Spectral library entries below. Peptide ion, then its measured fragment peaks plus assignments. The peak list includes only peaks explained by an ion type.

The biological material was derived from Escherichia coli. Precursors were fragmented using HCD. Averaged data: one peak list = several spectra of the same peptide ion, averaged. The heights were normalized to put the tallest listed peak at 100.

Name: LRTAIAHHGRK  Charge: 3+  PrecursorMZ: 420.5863
110.07 / 100% immonium H
129.10 / 11% y1-18
249.15 / 33% y4^2
317.68 / 12% y5^2
360.24 / 22% y3
414.58 / 7% precursor-18^3
414.91 / 11% precursor-17^3
442.28 / 9% b4
497.29 / 41% y4
555.36 / 12% b5
598.40 / 12% a6
626.40 / 42% b6
634.35 / 6% y5
735.46 / 7% a7
763.46 / 18% b7
Reliability: 99%

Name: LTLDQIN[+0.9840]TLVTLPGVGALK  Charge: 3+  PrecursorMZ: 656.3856
147.11 / 4% y1
155.08 / 7% internal-PG
183.11 / 8% internal-VT-18
185.16 / 17% internal-LV-28
187.14 / 26% a2
197.13 / 8% b2-18
201.12 / 7% internal-VT
213.16 / 6% internal-LV
215.14 / 15% b2
228.13 / 1% internal-VGA
244.09 / 7% internal-DQ
254.15 / 4% internal-PGV
260.20 / 3% y2
310.21 / 4% b3-18
311.17 / 4% internal-PGVG
331.23 / 2% y3
382.21 / 13% internal-PGVGA
388.26 / 11% y4
443.25 / 3% b4
487.32 / 4% y5
544.35 / 7% y6
553.30 / 4% b5-18
641.40 / 100% y7
684.39 / 6% b6
754.48 / 7% y8
781.41 / 2% b7-18
855.53 / 19% y9
882.46 / 8% b8-18
900.46 / 7% b8
995.54 / 3% b9-18
1013.55 / 4% b9
Reliability: 99%